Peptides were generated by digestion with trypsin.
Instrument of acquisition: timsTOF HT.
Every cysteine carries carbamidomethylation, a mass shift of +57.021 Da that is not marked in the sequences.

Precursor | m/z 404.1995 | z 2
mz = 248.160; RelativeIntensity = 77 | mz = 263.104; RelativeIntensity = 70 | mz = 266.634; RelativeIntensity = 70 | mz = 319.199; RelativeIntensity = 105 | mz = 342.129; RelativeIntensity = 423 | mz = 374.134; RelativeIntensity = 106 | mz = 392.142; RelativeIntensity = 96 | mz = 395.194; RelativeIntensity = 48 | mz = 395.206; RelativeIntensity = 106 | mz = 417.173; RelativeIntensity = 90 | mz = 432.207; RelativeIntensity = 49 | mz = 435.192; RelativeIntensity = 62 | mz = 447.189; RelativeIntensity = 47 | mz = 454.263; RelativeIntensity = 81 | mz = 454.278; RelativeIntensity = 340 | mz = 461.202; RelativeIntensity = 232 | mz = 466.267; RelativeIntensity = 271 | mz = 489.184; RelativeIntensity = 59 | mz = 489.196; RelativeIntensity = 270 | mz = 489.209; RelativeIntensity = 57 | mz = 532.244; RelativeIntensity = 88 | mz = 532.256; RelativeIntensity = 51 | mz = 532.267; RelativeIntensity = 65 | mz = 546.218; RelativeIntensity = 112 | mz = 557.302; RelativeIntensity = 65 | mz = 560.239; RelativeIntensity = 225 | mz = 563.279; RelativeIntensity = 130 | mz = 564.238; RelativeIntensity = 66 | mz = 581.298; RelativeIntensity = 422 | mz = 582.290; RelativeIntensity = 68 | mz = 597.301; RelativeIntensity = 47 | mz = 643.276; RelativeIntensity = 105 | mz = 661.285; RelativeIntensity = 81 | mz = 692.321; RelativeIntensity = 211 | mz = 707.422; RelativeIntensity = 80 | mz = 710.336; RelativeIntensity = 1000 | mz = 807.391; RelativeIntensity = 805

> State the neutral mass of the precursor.
806.384 Da; that is (m/z − 1.00728) times 2.

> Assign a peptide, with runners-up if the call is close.
  PEDFATK - 99%

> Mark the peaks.
248.160	y_2
263.104	int DF
319.199	y_3
342.129	b_3
395.194	p-18^2+
435.192	int DFAT
461.202	a_4
466.267	y_4
489.196	b_4
532.244	a_5
560.239	b_5
563.279	y_5-18
581.298	y_5
643.276	b_6-18
661.285	b_6
692.321	y_6-18
710.336	y_6
807.391	p

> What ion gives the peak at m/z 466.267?
You are looking at y_4 at m/z 466.267, which corresponds to the last 4 residues (FATK), charge 1+.

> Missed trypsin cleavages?
None.

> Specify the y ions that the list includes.
y2, y3, y4, y5 and y6.

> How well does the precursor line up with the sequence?
Calculated m/z 404.1978 implies an error of +4.2 ppm.